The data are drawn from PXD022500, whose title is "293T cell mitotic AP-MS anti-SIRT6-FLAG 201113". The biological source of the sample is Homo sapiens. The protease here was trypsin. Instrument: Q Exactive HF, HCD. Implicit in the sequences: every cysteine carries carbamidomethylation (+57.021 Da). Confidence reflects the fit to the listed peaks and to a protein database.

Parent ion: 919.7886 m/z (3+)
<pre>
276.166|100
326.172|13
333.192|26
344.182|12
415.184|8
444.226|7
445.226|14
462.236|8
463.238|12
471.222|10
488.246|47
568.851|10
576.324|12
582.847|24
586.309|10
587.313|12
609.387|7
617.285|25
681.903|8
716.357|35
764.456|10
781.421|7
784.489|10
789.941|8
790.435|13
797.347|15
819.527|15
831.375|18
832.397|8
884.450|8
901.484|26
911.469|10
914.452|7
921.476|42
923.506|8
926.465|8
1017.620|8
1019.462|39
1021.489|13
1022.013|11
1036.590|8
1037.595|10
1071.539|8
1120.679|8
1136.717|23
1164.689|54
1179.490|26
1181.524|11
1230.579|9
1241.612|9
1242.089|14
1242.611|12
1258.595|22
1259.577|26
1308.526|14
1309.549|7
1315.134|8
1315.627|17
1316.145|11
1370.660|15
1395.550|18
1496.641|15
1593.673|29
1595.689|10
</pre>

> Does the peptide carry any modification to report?
No, none to report.

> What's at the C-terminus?
Arginine [R].

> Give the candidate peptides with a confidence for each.
1. KLGPGRPLPTFPTSECTSDVEPDTR: 0.99

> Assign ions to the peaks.
276.17 y2 | 1164.69 b11 | 488.25 y4 | 1019.46 y9 | 716.36 y6 | 1593.67 y14 | 1179.49 y10 | 617.29 y5 | 582.85 b11^2 | 1258.60 y23^2 | 831.38 y7 | 1395.55 y12 | 1315.63 y24^2 isotope | 819.53 b8 | 797.35 y14^2 | 1496.64 y13 | 1308.53 y11 | 1021.49 b19^2 | 326.17 internal VEP | 471.22 y4-17 | 911.47 b17-18^2 | 1241.61 b23^2 | 681.90 b13^2 | 1315.13 y24^2 | 789.94 b15^2 | 1017.62 b10 | 415.18 internal PTSE | 781.42 b15-17^2 | 609.39 b6

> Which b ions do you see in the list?
b6, b8, b10, b11, b13, b15, b19 and b23.

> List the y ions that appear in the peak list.
y2, y4, y5, y6, y7, y9, y10, y11, y12, y13, y14, y23 and y24.